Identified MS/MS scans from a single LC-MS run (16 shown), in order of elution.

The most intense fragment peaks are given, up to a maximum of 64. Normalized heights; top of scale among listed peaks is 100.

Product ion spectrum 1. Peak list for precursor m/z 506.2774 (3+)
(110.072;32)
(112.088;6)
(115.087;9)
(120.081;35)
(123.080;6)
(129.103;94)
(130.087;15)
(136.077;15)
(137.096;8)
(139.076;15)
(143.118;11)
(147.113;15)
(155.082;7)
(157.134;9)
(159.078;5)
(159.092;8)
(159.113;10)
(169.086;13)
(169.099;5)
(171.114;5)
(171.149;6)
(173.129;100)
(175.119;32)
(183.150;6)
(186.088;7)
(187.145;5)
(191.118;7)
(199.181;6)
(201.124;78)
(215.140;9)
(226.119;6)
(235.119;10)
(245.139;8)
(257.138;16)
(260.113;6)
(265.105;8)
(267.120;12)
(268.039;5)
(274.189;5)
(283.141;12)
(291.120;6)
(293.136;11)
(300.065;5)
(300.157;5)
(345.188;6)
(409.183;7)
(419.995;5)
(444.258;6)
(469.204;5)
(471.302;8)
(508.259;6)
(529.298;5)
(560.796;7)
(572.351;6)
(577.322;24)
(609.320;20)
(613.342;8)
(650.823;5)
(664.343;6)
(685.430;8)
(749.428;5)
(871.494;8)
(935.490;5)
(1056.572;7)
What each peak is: 175.119 y1 +R; 409.183 y3 +SM[Oxidation]; 508.259 y4 +V; 749.428 y6 +LK; 935.490 y8 +GE; 560.796 y10^2+ +GQ; 609.320 y11^2+ +P; 201.124 b2 +TV; 345.188 y3-CH4SO; 444.258 y4-CH4SO; 572.351 y5-CH4SO; 577.322 y11-CH4SO^2+; 173.129 a2; 283.141 internal PGQ; 300.157 internal GEL; 469.204 internal PGQGE; 112.088 Imm-R-NH3
Top candidate: TVVPGQGELKVSM[Oxidation]R
ID confidence: 0.99
Modifications: oxidation on M13

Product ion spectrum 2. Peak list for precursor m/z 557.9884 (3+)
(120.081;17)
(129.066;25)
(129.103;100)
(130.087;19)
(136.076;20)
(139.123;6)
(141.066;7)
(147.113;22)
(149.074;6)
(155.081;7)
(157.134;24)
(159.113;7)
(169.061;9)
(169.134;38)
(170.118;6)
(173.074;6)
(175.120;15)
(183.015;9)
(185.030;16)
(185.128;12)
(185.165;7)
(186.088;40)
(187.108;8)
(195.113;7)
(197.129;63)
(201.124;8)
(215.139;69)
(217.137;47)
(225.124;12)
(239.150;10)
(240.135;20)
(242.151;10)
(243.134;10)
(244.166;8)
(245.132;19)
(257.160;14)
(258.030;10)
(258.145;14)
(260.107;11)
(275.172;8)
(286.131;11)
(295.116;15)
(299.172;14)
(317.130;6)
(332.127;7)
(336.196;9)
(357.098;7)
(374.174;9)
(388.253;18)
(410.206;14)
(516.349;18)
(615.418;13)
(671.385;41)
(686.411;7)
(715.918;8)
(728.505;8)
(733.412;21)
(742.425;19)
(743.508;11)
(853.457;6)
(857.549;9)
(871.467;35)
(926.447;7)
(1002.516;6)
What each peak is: 147.113 y1 +K; 275.172 y2 +Q; 388.253 y3 +L; 516.349 y4 +K; 615.418 y5 +V; 728.505 y6 +I; 857.549 y7 +E; 243.134 b2 +EI; 129.103 y1-H2O; 130.087 y1-NH3; 257.160 y2-H2O; 258.145 y2-NH3; 225.124 b2-H2O; 410.206 b4-H2O; 926.447 b8-H2O; 215.139 a2; 299.172 internal IGQ; 317.130 internal GQM
Top candidate: EIGQMQKEIVKLQK
ID confidence: 0.99
Modifications: none
Probable second peptide in the scan: IMEAPTQLGR (2+, m/z 558.30): 175.120 y1; 245.132 b2; 374.174 b3; 671.385 y6; 742.425 y7; 871.467 y8

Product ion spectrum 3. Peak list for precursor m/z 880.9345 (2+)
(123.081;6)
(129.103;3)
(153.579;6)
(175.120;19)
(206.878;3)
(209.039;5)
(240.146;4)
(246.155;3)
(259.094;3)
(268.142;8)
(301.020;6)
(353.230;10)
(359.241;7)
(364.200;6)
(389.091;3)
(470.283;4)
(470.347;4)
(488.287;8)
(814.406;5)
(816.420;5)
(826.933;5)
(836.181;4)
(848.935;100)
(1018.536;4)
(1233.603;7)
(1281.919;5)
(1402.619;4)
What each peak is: 175.120 y1 +R; 246.155 y2 +A; 359.241 y3 +I; 488.287 y4 +E; 816.420 y7 +AQE; 1018.536 y9 +TT; 1233.603 y12 +GGT; 268.142 b2 +[Gln->pyro-Glu]-QR; 1402.619 b13; 364.200 b3-NH3; 240.146 a2; 353.230 a3; 848.935 parent-CH4SO^2+
Top candidate: [Gln->pyro-Glu]-QRLM[Oxidation]GGTTTAQEEIAR
ID confidence: 0.99
Modifications: cyclisation to pyroglutamate on the N-terminus and oxidation on M4

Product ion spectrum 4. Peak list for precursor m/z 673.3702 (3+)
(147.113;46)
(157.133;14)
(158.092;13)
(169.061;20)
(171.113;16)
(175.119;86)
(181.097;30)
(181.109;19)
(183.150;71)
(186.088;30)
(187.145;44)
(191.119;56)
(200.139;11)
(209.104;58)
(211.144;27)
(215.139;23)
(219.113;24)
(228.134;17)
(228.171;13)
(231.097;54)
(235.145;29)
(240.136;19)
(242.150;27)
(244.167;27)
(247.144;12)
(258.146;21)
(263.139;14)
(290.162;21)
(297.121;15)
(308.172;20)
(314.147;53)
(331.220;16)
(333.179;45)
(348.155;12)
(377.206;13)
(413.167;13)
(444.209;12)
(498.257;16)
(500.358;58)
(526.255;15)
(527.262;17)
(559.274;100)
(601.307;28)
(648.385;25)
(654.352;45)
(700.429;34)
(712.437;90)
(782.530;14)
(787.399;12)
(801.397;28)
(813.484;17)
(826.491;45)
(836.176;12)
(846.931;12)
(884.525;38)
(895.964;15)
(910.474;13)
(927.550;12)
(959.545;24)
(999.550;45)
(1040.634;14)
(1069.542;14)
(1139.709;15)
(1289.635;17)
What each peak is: 175.119 y1 +R; 500.358 y4 +LLV; 712.437 y6 +PD; 813.484 y7 +T; 884.525 y8 +A; 999.550 y9 +D; 895.964 y17^2+; 228.171 b2 +KV; 158.092 y1-NH3; 211.144 b2-NH3; 1289.635 b13-NH3
Top candidate: KVVYEGGGTKDATPDLLVR
ID confidence: 0.90
Modifications: none

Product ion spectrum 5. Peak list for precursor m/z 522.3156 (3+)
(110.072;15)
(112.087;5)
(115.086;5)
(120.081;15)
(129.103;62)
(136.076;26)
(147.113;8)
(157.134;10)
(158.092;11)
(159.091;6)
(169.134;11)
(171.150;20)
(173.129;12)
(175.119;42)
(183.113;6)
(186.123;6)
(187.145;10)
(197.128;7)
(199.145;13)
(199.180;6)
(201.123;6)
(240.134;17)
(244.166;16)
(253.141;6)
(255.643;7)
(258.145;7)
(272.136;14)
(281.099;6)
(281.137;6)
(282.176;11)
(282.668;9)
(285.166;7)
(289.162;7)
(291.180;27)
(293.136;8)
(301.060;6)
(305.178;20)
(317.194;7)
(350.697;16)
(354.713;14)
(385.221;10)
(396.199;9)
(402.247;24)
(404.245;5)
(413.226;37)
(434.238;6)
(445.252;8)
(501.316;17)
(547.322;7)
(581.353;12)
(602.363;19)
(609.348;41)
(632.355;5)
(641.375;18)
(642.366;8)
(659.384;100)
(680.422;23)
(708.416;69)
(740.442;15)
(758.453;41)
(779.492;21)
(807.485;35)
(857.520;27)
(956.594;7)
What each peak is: 175.119 y1 +R; 289.162 y2 +N; 402.247 y3 +L; 501.316 y4 +V; 602.363 y5 +T; 659.384 y6 +G; 758.453 y7 +V; 857.520 y8 +V; 956.594 y9 +V; 285.166 b2 +QR; 413.226 b3 +Q; 255.643 b4^2+ +P; 609.348 b5 +V; 305.178 b5^2+; 708.416 b6 +V; 354.713 b6^2+; 807.485 b7 +V; 404.245 b7^2+; 158.092 y1-NH3; 272.136 y2-NH3; 385.221 y3-NH3; 641.375 y6-H2O; 740.442 y7-H2O; 396.199 b3-NH3; 581.353 a5; 680.422 a6; 779.492 a7; 169.134 internal PV-CO; 171.150 internal VV-CO; 173.129 internal TV-CO; 183.113 internal TV-H2O; 197.128 internal PV; 199.145 internal VV; 201.123 internal TV; 240.134 internal VGT-H2O; 258.145 internal VGT; 112.087 Imm-R-NH3
Top candidate: QRQPVVVVGTVLNR
ID confidence: 0.98
Modifications: none

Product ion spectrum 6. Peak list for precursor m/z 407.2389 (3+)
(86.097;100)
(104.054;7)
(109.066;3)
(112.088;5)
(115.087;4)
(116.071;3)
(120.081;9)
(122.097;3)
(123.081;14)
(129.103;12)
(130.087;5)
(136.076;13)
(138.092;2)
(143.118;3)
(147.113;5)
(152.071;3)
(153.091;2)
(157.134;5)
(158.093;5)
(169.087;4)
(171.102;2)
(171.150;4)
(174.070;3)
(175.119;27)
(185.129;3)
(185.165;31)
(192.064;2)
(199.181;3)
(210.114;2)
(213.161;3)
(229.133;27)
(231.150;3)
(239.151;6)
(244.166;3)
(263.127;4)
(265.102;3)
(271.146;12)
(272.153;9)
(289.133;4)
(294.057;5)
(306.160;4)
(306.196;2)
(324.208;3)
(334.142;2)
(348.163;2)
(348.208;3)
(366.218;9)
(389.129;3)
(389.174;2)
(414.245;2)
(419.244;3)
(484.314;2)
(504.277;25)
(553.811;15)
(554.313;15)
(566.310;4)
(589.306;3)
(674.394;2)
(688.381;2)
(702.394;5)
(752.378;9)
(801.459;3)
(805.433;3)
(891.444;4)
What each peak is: 175.119 y1 +R; 306.160 y2 +M; 419.244 y3 +L; 566.310 y4 +F; 752.378 y6 +GE; 504.277 y8^2+ +VR; 553.811 y9^2+ +V; 213.161 b2 +LV; 801.459 b7; 158.093 y1-NH3; 289.133 y2-NH3; 891.444 y7-NH3; 185.165 a2; 334.142 internal GEF; 86.097 Imm-L/I; 104.054 Imm-M; 112.088 Imm-R-NH3; 120.081 Imm-F; 554.313 y9^2+ isotope
Top candidate: LVVRGEFLMR
ID confidence: 0.99
Modifications: none

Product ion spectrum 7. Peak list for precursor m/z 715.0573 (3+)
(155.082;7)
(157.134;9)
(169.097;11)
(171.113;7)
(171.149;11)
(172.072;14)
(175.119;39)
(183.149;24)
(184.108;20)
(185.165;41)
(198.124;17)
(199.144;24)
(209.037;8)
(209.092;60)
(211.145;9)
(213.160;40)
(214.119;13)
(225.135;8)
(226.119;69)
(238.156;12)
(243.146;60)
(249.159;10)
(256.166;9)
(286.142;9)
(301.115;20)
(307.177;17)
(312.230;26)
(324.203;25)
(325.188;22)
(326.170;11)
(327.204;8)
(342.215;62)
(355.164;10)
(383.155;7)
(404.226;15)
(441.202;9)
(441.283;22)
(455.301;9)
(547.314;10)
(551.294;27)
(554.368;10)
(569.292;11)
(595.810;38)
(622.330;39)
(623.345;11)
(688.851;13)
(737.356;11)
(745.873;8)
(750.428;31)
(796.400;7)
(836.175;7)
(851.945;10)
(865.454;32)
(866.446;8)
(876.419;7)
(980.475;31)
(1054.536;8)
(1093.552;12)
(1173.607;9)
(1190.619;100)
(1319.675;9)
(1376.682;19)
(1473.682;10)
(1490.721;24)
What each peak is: 175.119 y1 +R; 404.226 y3 +TQ; 551.294 y4 +F; 622.330 y5 +A; 750.428 y6 +K; 865.454 y7 +D; 980.475 y8 +D; 1093.552 y9 +L; 1190.619 y10 +P; 595.810 y10^2+; 1319.675 y11 +E; 1376.682 y12 +G; 688.851 y12^2+; 1490.721 y13 +N; 745.873 y13^2+; 851.945 y15^2+ +LV; 243.146 b2 +NK; 342.215 b3 +V; 441.283 b4 +V; 554.368 b5 +L; 1173.607 y10-NH3; 1473.682 y13-NH3; 737.356 y13-NH3^2+; 225.135 b2-H2O; 226.119 b2-NH3; 324.203 b3-H2O; 325.188 b3-NH3; 171.149 internal VV-CO; 172.072 internal NG; 183.149 internal PL-CO; 185.165 internal VL-CO; 199.144 internal VV; 211.145 internal PL; 213.160 internal VL; 214.119 internal VN; 301.115 internal NGE; 312.230 internal VVL; 326.170 internal PLD; 327.204 internal LVN; 441.202 internal PLDD; 569.292 internal PLDDK
Top candidate: NKVVLVNGEPLDDKAFTQR
ID confidence: 0.99
Modifications: none

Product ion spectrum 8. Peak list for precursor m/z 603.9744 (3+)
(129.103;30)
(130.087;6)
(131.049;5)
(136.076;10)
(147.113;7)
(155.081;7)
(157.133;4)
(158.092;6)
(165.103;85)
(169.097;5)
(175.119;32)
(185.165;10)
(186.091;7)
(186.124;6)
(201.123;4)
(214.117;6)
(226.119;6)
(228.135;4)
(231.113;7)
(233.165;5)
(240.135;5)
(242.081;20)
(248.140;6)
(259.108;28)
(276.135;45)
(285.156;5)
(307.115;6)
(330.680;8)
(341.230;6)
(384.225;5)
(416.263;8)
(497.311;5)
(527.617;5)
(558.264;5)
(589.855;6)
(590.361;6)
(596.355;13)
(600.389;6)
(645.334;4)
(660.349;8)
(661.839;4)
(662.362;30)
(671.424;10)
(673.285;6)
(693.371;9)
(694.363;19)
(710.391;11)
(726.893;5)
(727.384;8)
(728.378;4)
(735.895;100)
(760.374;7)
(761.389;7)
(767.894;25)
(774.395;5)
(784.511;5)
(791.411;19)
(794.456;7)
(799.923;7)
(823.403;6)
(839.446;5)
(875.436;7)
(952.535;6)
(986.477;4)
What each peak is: 175.119 y1 +R; 416.263 y3 +QI; 660.349 y5 +PM[Oxidation]; 330.680 y5^2+; 774.395 y6 +N; 694.363 y12^2+; 767.894 y13^2+ +F; 276.135 b2 +FQ; 158.092 y1-NH3; 596.355 y5-CH4SO; 662.362 y12-CH4SO^2+; 735.895 y13-CH4SO^2+; 259.108 b2-NH3; 248.140 a2
Top candidate: FQFGTGRLENPM[Oxidation]QIR
ID confidence: 0.90
Modifications: oxidation on M12

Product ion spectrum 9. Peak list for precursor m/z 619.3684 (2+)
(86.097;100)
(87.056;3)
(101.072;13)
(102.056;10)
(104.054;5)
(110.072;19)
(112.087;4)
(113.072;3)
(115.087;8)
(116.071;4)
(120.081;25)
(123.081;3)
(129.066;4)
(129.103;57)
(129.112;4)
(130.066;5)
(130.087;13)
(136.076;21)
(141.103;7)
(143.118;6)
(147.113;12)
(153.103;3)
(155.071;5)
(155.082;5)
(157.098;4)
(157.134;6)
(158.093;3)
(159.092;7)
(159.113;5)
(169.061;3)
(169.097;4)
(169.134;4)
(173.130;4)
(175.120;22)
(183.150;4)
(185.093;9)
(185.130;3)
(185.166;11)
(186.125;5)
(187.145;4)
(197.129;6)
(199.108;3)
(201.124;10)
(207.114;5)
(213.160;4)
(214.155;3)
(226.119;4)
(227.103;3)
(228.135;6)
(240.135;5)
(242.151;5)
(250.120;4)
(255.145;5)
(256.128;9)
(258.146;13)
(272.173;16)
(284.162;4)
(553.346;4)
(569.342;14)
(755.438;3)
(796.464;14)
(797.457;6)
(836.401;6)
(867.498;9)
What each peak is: 175.120 y1 +R; 272.173 y2 +P; 569.342 y5 +PVT; 796.464 y8 +GAV; 258.146 b3 +SGL; 158.093 y1-NH3; 255.145 y2-NH3; 240.135 b3-H2O; 228.135 internal GAV; 242.151 internal LAG; 86.097 Imm-L/I; 112.087 Imm-R-NH3
Top candidate: SGLLAGAVPVTPR
ID confidence: 0.99
Modifications: none

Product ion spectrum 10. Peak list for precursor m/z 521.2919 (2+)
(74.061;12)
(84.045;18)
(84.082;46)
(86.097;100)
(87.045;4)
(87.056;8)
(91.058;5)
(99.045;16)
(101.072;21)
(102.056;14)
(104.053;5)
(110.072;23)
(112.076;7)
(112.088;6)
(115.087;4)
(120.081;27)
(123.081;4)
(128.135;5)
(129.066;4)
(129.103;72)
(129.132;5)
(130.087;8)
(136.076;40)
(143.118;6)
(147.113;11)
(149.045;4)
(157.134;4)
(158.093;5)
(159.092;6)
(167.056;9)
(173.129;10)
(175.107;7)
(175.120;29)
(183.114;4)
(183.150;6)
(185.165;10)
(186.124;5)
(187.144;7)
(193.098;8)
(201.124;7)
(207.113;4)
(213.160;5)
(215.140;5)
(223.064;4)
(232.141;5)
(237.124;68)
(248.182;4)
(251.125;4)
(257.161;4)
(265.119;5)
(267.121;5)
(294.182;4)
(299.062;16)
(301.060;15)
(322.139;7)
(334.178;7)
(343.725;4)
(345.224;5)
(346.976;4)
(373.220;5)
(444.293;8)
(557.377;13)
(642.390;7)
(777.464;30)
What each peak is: 175.120 y1 +R; 232.141 y2 +G; 345.224 y3 +I; 444.293 y4 +V; 557.377 y5 +L; 777.464 y7 +GY; 265.119 b2 +TY; 322.139 b3 +G; 158.093 y1-NH3; 74.061 a1; 237.124 a2; 334.178 internal GYL; 86.097 Imm-L/I; 112.088 Imm-R-NH3; 136.076 Imm-Y
Top candidate: TYGYLVIGR
ID confidence: 0.99
Modifications: none

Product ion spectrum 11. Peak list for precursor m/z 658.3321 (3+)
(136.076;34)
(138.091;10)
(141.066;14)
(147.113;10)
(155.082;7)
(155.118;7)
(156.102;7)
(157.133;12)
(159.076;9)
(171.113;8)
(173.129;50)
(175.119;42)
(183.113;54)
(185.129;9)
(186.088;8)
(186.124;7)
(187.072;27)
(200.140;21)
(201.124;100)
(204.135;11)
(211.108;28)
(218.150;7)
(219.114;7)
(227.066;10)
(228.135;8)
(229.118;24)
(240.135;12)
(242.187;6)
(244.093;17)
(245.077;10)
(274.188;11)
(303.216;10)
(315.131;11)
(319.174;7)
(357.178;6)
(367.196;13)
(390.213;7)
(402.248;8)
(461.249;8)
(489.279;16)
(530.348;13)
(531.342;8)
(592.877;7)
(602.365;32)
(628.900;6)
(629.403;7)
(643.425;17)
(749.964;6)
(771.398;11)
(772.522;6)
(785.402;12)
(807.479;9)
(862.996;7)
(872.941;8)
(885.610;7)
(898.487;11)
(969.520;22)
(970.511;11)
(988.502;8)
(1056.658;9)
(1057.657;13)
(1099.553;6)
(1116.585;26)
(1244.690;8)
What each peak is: 147.113 y1 +K; 204.135 y2 +G; 367.196 y3 +Y; 785.402 y6 +FRD; 898.487 y7 +L; 969.520 y8 +A; 1116.585 y9 +F; 1244.690 y10 +K; 872.941 y15^2+; 229.118 b2 +EV; 186.124 y2-H2O; 1099.553 y9-NH3; 771.398 y13-NH3^2+; 211.108 b2-H2O; 201.124 a2; 315.131 internal GEQ; 136.076 Imm-Y
Top candidate: EVGEQDAKFALFRDYGK
ID confidence: 0.99
Modifications: none

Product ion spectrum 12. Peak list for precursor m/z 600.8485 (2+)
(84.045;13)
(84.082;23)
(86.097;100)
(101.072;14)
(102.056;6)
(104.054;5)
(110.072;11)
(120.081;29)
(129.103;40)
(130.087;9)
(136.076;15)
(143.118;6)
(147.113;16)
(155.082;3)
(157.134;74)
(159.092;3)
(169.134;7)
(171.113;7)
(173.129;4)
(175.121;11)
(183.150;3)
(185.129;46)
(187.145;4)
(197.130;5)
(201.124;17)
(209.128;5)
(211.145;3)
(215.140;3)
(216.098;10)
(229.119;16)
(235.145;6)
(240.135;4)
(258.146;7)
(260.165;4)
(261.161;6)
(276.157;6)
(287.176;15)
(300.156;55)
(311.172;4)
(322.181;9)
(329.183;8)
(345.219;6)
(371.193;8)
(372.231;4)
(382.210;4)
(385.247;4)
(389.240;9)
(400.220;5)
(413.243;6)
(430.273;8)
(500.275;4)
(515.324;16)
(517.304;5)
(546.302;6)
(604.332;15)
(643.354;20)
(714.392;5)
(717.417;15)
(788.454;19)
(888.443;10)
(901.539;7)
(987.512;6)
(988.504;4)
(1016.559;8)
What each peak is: 147.113 y1 +K; 276.157 y2 +E; 389.240 y3 +I; 517.304 y4 +Q; 604.332 y5 +S; 717.417 y6 +L; 788.454 y7 +A; 901.539 y8 +L; 1016.559 y9 +D; 185.129 b2 +AL; 300.156 b3 +D; 413.243 b4 +L; 129.103 y1-H2O; 130.087 y1-NH3; 258.146 y2-H2O; 500.275 y4-NH3; 157.134 a2; 385.247 a4; 173.129 internal LS-CO; 201.124 internal LS; 216.098 internal SQ; 229.119 internal LD; 311.172 internal LSQ-H2O; 329.183 internal LSQ; 371.193 internal QIE; 400.220 internal ALSQ; 84.045 Imm-E-H2O; 84.082 Imm-K-NH3; 86.097 Imm-L/I; 101.072 Imm-Q; 102.056 Imm-E
Top candidate: ALDLALSQIEK
ID confidence: 0.99
Modifications: none

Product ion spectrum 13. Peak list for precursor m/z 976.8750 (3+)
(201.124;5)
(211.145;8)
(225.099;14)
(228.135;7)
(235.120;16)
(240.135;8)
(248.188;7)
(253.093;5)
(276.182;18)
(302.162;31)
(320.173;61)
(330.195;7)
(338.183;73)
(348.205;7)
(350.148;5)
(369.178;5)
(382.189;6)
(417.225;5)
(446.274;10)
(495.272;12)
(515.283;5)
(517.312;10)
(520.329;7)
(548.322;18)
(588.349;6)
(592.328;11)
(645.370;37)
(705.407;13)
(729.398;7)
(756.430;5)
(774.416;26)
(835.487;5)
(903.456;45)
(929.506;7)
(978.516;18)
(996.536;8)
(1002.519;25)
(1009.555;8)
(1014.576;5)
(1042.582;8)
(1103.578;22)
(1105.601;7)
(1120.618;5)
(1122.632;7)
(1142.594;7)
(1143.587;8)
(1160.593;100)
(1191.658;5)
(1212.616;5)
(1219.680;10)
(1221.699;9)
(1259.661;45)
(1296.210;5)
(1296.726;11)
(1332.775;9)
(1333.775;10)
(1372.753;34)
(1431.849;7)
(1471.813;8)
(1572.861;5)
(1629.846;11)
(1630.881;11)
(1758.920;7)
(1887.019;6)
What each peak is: 446.274 y4; 517.312 y5 +A; 588.349 y6 +A; 774.416 y8 +EG; 903.456 y9 +E; 1002.519 y10 +V; 1103.578 y11 +T; 1160.593 y12 +G; 1259.661 y13 +V; 1372.753 y14 +L; 1471.813 y15 +V; 1572.861 y16 +T; 1758.920 y18 +EG; 1887.019 y19 +K; 1296.210 y25^2+; 201.124 b2 +IS; 338.183 b3 +H; 548.322 b5 +PL; 645.370 b6 +P; 929.506 b8 +FH; 1042.582 b9 +L; 729.398 b13^2+; 835.487 b15^2+ +VL; 1142.594 y12-H2O; 320.173 b3-H2O; 417.225 b4-H2O; 520.329 a5; 211.145 internal PL; 225.099 internal SH; 235.120 internal HP; 348.205 internal HPL; 382.189 internal PFH; 495.272 internal LPFH; 592.328 internal PLPFH; 705.407 internal PLPFHL
Top candidate: ISHPLPFHLKEGTVLVGTVEEGAAGTLR
ID confidence: 0.99
Modifications: none

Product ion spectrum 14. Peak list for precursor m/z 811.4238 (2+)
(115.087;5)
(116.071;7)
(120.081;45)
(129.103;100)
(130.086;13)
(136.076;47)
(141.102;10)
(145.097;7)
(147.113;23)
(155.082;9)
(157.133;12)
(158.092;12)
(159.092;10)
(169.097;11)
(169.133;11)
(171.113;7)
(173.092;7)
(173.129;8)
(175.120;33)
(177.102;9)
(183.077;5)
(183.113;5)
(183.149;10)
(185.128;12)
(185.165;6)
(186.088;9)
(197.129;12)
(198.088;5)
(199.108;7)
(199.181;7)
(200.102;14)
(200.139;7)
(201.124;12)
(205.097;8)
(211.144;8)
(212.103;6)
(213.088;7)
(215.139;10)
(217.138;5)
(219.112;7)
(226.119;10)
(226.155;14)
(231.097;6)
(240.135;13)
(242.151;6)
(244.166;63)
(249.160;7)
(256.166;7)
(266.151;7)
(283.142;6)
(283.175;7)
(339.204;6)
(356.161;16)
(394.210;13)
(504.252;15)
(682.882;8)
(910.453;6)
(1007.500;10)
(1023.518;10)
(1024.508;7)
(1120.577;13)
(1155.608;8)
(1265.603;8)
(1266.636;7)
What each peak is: 147.113 y1 +K; 244.166 y2 +P; 356.161 b3 +[Gln->pyro-Glu]-QFP; 1265.603 b11; 129.103 y1-H2O; 130.086 y1-NH3; 226.155 y2-H2O; 266.151 internal PPA; 394.210 internal PPAQ; 120.081 Imm-F
Top candidate: [Gln->pyro-Glu]-QFPPAQFSHLEIPK
ID confidence: 0.90
Modifications: cyclisation to pyroglutamate on the N-terminus

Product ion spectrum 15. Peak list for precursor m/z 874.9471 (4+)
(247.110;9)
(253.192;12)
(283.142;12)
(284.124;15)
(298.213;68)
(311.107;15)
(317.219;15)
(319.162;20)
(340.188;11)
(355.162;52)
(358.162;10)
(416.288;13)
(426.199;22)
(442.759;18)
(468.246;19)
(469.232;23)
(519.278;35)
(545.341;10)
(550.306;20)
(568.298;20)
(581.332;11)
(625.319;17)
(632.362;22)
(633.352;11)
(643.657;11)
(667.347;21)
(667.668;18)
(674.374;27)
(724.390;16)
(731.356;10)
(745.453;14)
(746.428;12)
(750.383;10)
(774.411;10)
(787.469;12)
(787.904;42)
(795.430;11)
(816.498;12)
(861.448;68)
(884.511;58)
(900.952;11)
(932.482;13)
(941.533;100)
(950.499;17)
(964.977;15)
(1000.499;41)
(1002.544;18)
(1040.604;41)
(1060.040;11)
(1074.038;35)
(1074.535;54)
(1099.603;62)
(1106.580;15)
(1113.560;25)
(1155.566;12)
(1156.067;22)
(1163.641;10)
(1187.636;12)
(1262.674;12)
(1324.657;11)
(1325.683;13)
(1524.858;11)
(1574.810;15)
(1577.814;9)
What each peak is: 317.219 y3 +VAK; 416.288 y4 +V; 674.374 y6 +EE; 884.511 y8 +PI; 442.759 y8^2+; 941.533 y9 +G; 1040.604 y10 +V; 1187.636 y11 +M[Oxidation]; 746.428 b6; 861.448 b7 +D; 1324.657 b11; 731.356 b12^2+ +H; 1574.810 b13 +L; 787.904 b13^2+; 900.952 b15^2+ +PE; 964.977 b16^2+ +Q; 643.657 b16^3+; 1000.499 b17^2+ +A; 1074.038 b18^2+ +F; 1155.566 b19^2+ +Y; 667.347 y12-NH3^2+; 247.110 internal M[Oxidation]V; 311.107 internal YM[Oxidation]; 340.188 internal LPE; 355.162 internal PEQ; 358.162 internal EEV; 426.199 internal PEQA; 468.246 internal LPEQ; 469.232 internal PIEE; 568.298 internal PIEEV; 1074.535 b18^2+ isotope; 1156.067 b19^2+ isotope
Top candidate: SFREILDGKYDHLPEQAFYM[Oxidation]VGPIEEVVAK
ID confidence: 0.99
Modifications: oxidation on M20

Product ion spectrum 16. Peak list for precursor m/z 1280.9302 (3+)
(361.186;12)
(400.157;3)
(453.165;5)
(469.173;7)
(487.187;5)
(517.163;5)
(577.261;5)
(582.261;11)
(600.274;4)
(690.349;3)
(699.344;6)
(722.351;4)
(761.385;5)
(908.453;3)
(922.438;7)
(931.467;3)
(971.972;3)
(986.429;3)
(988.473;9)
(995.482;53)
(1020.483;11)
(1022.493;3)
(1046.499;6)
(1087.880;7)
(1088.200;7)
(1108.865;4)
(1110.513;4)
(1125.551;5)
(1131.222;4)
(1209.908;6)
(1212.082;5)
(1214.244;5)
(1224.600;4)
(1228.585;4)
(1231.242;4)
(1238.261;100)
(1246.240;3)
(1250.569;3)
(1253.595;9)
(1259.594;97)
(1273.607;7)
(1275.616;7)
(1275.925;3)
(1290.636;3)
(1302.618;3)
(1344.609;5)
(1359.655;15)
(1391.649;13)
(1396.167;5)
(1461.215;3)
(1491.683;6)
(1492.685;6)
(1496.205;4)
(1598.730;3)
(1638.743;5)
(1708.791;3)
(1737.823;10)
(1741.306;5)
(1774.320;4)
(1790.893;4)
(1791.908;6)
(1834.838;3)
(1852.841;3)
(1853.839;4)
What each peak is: 361.186 y3 +EGR; 577.261 y5 +SE; 690.349 y6 +I; 761.385 y7 +A; 908.453 y8 +F; 995.482 y9 +S; 1110.513 y10 +D; 1344.609 y12 +AY; 1491.683 y13 +F; 1638.743 y14 +F; 1737.823 y15 +V; 1852.841 y16 +D; 1125.551 y20^2+; 1290.636 y24^2+; 1492.685 y27^2+ +EQM[Oxidation]; 517.163 b4; 986.429 b8; 1834.838 y16-H2O; 453.165 b4-CH4SO; 722.351 b6-CH4SO; 922.438 b8-CH4SO; 1598.730 b15-CH4SO; 1259.594 parent-CH4SO^3+; 1853.839 y16 isotope
Top candidate: [Gln->pyro-Glu]-QM[Oxidation]EEIRAEQM[Oxidation]ASATAGLRDVFFAYDSFAISEEGR
ID confidence: 0.99
Modifications: cyclisation to pyroglutamate on the N-terminus, oxidation on M2 and oxidation on M10

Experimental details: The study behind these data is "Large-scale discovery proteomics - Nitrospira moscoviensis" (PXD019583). Biological source: Nitrospira moscoviensis. The proteins were cleaved with trypsin. The mass spectrometer used for acquisition was Q Exactive.